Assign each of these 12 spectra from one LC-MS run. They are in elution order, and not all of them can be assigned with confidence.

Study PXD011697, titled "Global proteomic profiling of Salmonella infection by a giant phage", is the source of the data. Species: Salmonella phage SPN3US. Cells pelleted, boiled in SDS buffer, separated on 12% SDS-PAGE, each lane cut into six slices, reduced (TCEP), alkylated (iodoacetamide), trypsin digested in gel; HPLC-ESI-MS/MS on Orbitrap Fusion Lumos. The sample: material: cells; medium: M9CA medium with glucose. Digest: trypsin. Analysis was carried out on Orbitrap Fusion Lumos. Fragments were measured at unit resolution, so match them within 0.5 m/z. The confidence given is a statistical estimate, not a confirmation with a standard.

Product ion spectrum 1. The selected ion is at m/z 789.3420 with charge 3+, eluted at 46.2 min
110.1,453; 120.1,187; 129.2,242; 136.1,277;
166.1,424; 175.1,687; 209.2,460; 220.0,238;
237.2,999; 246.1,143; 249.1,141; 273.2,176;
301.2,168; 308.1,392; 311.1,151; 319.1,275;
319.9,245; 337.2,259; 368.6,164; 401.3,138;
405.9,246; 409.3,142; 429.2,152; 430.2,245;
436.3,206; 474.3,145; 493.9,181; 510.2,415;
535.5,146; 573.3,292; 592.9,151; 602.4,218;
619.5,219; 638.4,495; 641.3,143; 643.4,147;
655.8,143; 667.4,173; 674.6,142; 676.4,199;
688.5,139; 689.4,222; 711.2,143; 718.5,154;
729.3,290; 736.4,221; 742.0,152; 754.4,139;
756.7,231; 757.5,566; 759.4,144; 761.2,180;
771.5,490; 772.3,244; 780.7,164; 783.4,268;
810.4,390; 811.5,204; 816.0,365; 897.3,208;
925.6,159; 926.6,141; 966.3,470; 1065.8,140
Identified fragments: y1 (175.1), y2 (246.1), y3 (409.3), y4 (510.2), y5 (638.4), y7 (810.4), y7 2+ (405.9), y8 (925.6), y10 2+ (535.5), y12 2+ (641.3), y15 2+ (816.0), y16 2+ (897.3), y17 2+ (966.3), y19 2+ (1065.8), b2 (237.2), b3 (308.1), b4 (436.3), b5 (573.3), b6 (736.4), b6 2+ (368.6), a2 (209.2), precursor-H2O 3+ (783.4), immonium H (110.1), immonium F (120.1), immonium Y (136.1), y7 M+1 (811.5)
Top candidate: VHAQHYFSDDN[Ammonia-loss]GSDGDKTYAR - leaning
Neutral mass: 2365.004 Da

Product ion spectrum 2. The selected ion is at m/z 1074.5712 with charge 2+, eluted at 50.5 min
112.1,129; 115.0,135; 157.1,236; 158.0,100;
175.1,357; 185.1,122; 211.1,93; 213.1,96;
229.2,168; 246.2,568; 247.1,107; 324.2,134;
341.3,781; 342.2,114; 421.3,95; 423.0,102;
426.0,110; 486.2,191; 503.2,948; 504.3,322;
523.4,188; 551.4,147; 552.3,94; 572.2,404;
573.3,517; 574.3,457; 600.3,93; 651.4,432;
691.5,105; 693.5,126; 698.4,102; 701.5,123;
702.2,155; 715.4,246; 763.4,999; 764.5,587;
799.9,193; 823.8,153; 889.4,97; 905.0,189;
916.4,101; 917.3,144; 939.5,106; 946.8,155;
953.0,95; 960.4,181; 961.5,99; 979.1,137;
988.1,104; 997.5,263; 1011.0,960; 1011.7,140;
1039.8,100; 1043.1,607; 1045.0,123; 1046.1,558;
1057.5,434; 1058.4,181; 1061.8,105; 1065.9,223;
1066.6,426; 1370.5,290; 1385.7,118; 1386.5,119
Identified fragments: y1 (175.1), y2 (246.2), y4 (503.2), y8 (916.4), y11 (1385.7), y11 2+ (693.5), b2 (185.1), b3 (341.3), b5 (551.4), b7 (763.4), y2-NH3 (229.2), y4-NH3 (486.2), y5-H2O (600.3), b3-NH3 (324.2), b4-NH3 (421.3), a5 (523.4), y1-H2O or a2 (157.1), y4 M+1 (504.3), b7 M+1 (764.5), y11 M+1 (1386.5)
Top candidate: ALRPLPDK[Carbamidomethyl]FHGLQDQEAR - doubtful; ALRPLPDKFH[Carbamidomethyl]GLQDQEAR - doubtful
Neutral mass: 2147.128 Da

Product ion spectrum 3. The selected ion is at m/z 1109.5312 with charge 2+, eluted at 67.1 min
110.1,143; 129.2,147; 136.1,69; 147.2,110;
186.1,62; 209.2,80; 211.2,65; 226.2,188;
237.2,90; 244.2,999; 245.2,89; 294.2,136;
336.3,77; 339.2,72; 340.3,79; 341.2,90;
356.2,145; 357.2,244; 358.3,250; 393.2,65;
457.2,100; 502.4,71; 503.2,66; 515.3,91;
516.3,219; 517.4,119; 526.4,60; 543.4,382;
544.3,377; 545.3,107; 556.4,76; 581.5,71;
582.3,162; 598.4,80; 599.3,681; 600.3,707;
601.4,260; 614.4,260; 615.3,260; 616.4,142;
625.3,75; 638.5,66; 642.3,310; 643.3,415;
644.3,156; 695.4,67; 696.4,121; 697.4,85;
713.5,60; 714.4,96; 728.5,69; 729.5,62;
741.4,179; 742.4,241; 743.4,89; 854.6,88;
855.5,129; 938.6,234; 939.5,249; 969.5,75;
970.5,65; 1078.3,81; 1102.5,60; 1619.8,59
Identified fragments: y1 (147.2), y2 (244.2), y3 (358.3), y5 (502.4), y6 (599.3), y7 (728.5), y9 (938.6), b6 (643.3), b7 (742.4), b8 (855.5), b9 (970.5), b14 (1619.8), y1-H2O (129.2), y2-H2O (226.2), y3-H2O (340.3), y3-NH3 (341.2), y6-NH3 (582.3), b5-H2O (526.4), b6-H2O (625.3), a5 (516.3), a7 (714.4), immonium H (110.1), immonium Y (136.1), b6 M+1 (644.3), b7 M+1 (743.4)
Top candidate: GQ[Deamidated]YGHVVIDM[Oxidation]YPLEPGSNPK - tentative
Neutral mass: 2217.048 Da

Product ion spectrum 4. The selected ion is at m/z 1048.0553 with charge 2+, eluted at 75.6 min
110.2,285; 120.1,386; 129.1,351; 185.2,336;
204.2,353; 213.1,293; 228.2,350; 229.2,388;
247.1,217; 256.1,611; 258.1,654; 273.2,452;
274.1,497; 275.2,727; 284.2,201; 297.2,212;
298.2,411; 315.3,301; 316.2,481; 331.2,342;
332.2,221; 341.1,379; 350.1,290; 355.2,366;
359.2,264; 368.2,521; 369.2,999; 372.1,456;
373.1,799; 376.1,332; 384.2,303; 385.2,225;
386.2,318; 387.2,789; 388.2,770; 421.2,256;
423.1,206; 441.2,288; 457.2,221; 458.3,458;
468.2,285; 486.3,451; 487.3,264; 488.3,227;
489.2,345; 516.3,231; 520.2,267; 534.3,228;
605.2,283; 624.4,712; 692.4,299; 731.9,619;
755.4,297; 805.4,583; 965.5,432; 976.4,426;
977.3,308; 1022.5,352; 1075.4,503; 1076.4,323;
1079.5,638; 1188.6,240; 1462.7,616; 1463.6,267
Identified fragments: y2 (204.2), y3 (275.2), y5 (487.3), y6 (624.4), y7 (755.4), y9 (965.5), y10 (1022.5), y11 (1079.5), y15 (1462.7), y15 2+ (731.9), y16 2+ (805.4), b2 (229.2), b3 (316.2), b4 (387.2), b5 (486.3), y1-H2O (129.1), b4-H2O (369.2), b5-H2O (468.2), a4 (359.2), a5 (458.3), a6 (605.2), immonium H (110.2), immonium F (120.1), y15 M+1 (1463.6)
Top candidate: LN[Deamidated]SAVFPSAQGGPLMHVIAGK - leaning
Neutral mass: 2094.096 Da

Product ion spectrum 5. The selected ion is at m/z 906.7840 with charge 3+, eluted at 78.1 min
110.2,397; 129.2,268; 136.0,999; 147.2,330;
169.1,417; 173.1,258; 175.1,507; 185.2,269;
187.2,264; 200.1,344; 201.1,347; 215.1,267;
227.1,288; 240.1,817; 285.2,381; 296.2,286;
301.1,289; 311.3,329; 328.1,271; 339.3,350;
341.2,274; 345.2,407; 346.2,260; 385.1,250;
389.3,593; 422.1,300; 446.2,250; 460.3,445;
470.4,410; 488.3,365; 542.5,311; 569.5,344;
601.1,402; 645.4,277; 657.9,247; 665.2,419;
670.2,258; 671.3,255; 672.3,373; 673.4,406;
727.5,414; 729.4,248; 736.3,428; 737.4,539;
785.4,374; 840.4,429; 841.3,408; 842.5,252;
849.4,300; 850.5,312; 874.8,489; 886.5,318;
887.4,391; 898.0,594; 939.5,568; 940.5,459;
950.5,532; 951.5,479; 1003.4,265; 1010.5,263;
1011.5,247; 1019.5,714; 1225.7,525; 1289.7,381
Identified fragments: no assignments
Top candidate: unknown
Neutral mass: 2717.330 Da

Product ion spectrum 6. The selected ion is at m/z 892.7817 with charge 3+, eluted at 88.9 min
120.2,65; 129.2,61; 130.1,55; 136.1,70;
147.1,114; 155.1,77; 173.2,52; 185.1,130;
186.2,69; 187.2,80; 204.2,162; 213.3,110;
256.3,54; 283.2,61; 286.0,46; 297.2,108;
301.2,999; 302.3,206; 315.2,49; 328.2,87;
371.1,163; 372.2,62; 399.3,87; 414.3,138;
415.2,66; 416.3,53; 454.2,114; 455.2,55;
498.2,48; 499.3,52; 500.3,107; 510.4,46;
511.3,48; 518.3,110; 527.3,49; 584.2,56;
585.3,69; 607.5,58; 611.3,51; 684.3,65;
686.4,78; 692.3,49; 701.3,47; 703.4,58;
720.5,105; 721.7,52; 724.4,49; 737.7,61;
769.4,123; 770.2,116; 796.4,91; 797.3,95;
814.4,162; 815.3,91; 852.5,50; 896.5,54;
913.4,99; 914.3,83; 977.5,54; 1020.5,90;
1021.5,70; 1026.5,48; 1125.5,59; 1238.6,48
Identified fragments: y1 (147.1), y2 (204.2), y3 (301.2), y4 (414.3), y6 (724.4), y7 (852.5), y9 (1020.5), y12 2+ (692.3), y14 2+ (769.4), b2 (213.3), b3 (328.2), b4 (399.3), b6 (585.3), b8 (814.4), b9 (913.4), b10 (1026.5), y1-H2O (129.2), y2-NH3 (187.2), y3-H2O (283.2), b8-H2O (796.4), b9-NH3 (896.5), a2 (185.1), a5 (500.3), immonium F (120.2), immonium Y (136.1), b8 M+1 (815.3), y9 M+1 (1021.5)
Top candidate: IVDAQ[Deamidated]GNDVLIPGTDM[Oxidation]PAQYFLPGK - tentative; IVDAQGN[Deamidated]DVLIPGTDM[Oxidation]PAQYFLPGK - tentative
Neutral mass: 2675.323 Da

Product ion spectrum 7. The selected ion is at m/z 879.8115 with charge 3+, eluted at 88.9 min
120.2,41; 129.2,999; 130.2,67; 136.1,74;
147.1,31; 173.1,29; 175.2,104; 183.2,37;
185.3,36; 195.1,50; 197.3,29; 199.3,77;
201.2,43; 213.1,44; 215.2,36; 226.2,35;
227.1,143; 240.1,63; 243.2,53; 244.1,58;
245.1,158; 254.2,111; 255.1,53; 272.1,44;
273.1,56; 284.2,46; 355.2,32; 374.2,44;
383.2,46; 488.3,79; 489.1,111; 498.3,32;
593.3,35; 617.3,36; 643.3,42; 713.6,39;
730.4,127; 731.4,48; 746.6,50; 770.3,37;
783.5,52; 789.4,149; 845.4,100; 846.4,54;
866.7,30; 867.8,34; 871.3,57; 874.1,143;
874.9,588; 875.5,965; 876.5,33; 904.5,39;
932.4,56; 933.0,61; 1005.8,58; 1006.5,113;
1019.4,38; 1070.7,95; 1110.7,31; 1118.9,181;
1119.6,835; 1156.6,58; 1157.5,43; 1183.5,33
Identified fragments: y1 (175.2), y4 (488.3), y5 (617.3), y6 (730.4), y7 (845.4), y10 (1156.6), y15 2+ (874.9), y16 2+ (932.4), y17 2+ (1006.5), y18 2+ (1070.7), y19 2+ (1119.6), b2 (273.1), b3 2+ (201.2), b4 (498.3), b3-H2O (383.2), b7-H2O (871.3), a2 (245.1), precursor-H2O 3+ (874.1), y6 M+1 (731.4), y7 M+1 (846.4), y10 M+1 (1157.5)
Top candidate: EE[Methyl]KPEFDPILLRPVDDLELTVR - tentative; E[Methyl]EKPEFDPILLRPVDDLELTVR - tentative
Neutral mass: 2636.413 Da

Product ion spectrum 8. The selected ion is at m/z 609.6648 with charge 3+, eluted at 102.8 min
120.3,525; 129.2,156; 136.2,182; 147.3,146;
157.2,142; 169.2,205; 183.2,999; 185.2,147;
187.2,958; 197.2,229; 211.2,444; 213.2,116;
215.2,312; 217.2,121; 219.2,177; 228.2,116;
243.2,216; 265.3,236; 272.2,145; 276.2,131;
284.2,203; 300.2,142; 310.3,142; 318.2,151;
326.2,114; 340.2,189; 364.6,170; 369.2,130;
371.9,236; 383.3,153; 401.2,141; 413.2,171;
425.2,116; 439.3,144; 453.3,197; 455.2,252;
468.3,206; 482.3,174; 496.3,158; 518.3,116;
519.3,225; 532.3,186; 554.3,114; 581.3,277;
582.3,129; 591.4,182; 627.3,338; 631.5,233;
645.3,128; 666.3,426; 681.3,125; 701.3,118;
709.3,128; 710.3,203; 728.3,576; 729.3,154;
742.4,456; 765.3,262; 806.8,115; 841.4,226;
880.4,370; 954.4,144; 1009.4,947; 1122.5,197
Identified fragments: y1 (147.3), y2 (276.2), y4 (532.3), y5 (645.3), y6 (742.4), y6 2+ (371.9), b2 (157.2), b3 (272.2), b4 (369.2), b5 (468.3), b6 (581.3), b7 (710.3), y3-H2O (401.2), a2 or y1-H2O (129.2), immonium F (120.3), b6 M+1 (582.3)
Top candidate: VGDPVIEFDLPLLE[Methyl]EK - tentative; VGDPVIE[Methyl]FDLPLLEEK - doubtful
Neutral mass: 1825.973 Da

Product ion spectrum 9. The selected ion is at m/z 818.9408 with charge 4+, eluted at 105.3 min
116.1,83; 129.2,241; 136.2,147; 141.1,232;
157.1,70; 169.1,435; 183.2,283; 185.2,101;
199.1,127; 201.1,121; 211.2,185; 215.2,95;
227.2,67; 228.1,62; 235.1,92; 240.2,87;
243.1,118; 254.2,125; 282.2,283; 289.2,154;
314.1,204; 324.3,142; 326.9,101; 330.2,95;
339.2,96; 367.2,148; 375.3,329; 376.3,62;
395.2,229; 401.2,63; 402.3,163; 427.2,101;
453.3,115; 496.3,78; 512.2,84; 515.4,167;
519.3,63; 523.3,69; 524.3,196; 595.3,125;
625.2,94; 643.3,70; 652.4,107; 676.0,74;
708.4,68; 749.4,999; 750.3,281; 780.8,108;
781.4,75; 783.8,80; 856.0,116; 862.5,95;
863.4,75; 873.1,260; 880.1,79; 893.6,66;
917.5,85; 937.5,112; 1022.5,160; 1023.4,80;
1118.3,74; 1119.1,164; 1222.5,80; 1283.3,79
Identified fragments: y3 (289.2), y4 (402.3), y5 (515.4), y6 (652.4), y6 2+ (326.9), y7 (749.4), y7 2+ (375.3), y8 (862.5), y9 (1022.5), y11 (1222.5), y12 2+ (676.0), y16 2+ (873.1), y17 2+ (937.5), y17 3+ (625.2), y21 3+ (783.8), y23 2+ (1283.3), y23 3+ (856.0), y24 3+ (893.6), b2 (169.1), b3 (282.2), b4 (395.2), b5 (524.3), b6 (595.3), b7 (708.4), b10 2+ (519.3), y1-H2O (157.1), y2-NH3 (215.2), a2 (141.1), a3 (254.2), a4 (367.2), a5 (496.3), immonium Y (136.2), y7 M+1 (750.3), y9 M+1 (1023.4)
Top candidate: APILEALTDLGYE[Methyl]KPSPIQAEC[Carbamidomethyl]IPHLLGGR - leaning; APILEALTDLGYEK[Methyl]PSPIQAEC[Carbamidomethyl]IPHLLGGR - doubtful
Neutral mass: 3271.734 Da

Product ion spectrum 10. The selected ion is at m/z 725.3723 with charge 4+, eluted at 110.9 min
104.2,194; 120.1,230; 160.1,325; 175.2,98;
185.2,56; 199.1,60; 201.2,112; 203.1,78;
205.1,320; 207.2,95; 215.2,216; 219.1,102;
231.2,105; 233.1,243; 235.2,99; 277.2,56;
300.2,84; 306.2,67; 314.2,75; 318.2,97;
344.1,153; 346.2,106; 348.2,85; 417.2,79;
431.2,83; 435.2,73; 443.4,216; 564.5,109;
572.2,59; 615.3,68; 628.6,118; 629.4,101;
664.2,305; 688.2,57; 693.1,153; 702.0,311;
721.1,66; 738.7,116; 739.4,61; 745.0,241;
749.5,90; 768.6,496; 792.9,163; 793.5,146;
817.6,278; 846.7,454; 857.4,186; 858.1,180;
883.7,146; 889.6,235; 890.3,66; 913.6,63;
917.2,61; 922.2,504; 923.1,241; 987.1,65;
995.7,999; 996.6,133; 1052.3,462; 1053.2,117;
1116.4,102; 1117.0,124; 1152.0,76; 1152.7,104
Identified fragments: y1 (175.2), y8 2+ (443.4), y10 2+ (564.5), y12 2+ (693.1), y13 2+ (749.5), y14 2+ (792.9), y15 2+ (857.4), y15 3+ (572.2), y16 2+ (922.2), y16 3+ (615.3), y17 2+ (995.7), y17 3+ (664.2), y18 2+ (1052.3), y18 3+ (702.0), y19 2+ (1116.4), y20 2+ (1152.0), y20 3+ (768.6), b2 (233.1), b2-H2O (215.2), b3-H2O (344.1), b4-H2O (431.2), b8-H2O (890.3), a2 (205.1), immonium M (104.2), immonium F (120.1)
Top candidate: MTESFAQLFEESLKEIETRPGSIVR isolated at M+1 - tentative; MTESFAQ[Deamidated]LFEESLKEIETRPGSIVR - doubtful
Neutral mass: 2897.460 Da (M+1 peak)

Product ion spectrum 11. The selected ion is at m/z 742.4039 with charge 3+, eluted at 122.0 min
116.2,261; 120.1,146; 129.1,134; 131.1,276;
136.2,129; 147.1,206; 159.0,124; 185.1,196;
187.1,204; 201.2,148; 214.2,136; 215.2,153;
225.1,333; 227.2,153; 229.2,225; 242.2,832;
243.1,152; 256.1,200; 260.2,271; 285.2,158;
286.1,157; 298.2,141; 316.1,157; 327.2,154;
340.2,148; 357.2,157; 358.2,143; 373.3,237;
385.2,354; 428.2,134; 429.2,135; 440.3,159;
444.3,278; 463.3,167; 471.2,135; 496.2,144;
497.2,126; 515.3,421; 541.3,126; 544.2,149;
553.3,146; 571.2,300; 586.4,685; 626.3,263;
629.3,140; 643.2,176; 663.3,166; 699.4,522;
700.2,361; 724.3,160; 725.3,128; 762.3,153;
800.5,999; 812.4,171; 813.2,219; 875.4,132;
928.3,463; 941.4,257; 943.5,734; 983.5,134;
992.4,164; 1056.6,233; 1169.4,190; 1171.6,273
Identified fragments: y1 (147.1), y2 (260.2), y3 (373.3), y3 2+ (187.1), y4 (444.3), y5 (515.3), y6 (586.4), y7 (699.4), y8 (800.5), y9 (943.5), y11 (1171.6), y19 2+ (992.4), b2 (242.2), b6 (626.3), b8 (812.4), b9 (941.4), b11 (1169.4), b2-NH3 (225.1), a2 (214.2), b19 2+ or y19-H2O 2+ (983.5), y10 or y20 2+ (1056.6)
Top candidate: IQPSAEGEELDLE[Methyl]TLAAALLK - fairly confident
Explained intensity: 50%
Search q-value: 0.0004
Neutral mass: 2224.190 Da
Residues the ladder does not order: I1-Q2, P3-E6, G7-E8

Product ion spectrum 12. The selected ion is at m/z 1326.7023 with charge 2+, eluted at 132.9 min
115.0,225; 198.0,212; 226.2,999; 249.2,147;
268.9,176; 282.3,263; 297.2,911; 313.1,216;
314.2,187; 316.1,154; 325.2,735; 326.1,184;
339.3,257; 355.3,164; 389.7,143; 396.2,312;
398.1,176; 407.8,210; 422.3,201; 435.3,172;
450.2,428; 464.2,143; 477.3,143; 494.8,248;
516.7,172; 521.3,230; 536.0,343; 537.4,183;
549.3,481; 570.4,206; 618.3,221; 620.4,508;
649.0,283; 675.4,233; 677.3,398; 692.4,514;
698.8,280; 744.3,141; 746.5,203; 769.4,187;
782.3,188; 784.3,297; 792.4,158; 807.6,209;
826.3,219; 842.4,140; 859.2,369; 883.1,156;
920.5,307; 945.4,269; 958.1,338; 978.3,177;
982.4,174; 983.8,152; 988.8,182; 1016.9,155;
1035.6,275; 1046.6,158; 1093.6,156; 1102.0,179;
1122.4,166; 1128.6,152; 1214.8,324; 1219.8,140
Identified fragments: y5 (692.4), y7 (920.5), y8 (1035.6), y10 (1219.8), y17 2+ (988.8), y20 2+ (1102.0), y22 2+ (1214.8), b4 (450.2), b5 (549.3), b6 (620.4), b7 (677.3), a5 (521.3)
Top candidate: [Glu->pyro-Glu]-EIPQVAGSLEEALNALDLDREFLK - leaning
Neutral mass: 2651.390 Da